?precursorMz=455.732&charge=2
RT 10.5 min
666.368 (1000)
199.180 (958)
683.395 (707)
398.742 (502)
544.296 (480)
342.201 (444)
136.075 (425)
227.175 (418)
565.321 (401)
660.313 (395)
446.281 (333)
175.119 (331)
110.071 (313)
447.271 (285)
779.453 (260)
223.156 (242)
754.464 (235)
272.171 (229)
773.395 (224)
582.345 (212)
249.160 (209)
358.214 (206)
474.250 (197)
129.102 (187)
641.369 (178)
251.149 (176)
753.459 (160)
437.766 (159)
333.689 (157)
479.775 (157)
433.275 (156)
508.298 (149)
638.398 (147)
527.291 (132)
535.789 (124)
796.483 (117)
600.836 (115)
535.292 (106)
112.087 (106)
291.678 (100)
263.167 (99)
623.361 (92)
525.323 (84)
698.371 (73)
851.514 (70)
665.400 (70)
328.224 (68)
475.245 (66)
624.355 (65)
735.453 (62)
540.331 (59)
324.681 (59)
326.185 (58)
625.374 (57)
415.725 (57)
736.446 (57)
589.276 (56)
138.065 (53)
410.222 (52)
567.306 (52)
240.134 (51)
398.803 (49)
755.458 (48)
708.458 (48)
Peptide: HLADMPAR [high]
PTMs: none | Molecular formula: C38H63N13O11S | Monoisotopic mass: 909.4491 Da | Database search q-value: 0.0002 | From protein: CRISPR-associated endonuclease Cas1 (cas1, B2UP48) | Residues: 92-99 | Residues the ladder does not order: M5-A7
Fragment ions: 175.12 -> y1 | 474.25 -> y4 | 589.28 -> y5 | 660.31 -> y6 | 773.40 -> y7 | 251.15 -> b2 | 326.19 -> y3-17 | 223.16 -> a2 | 110.07 -> H immonium | 112.09 -> R-17 immonium
Probable second peptide in the scan: LLTGPRPR (2+, m/z 455.29): 227.18 -> b2 | 272.17 -> y2 | 328.22 -> b3 | 525.32 -> y4 | 582.35 -> y5 | 638.40 -> b6 | 683.40 -> y6 | 735.45 -> b7 | 796.48 -> y7

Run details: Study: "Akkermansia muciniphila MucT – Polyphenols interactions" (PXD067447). The sample material stems from Akkermansia muciniphila ATCC BAA-835. Conditions of this sample: strain: MucT (ATCC BAA-835); material: cells; medium: basal medium; treatment: vehicle control; time: 12 h. Protein cleavage by trypsin. The measurements used Orbitrap Exploris 480 as the mass spectrometer and HCD for fragmentation.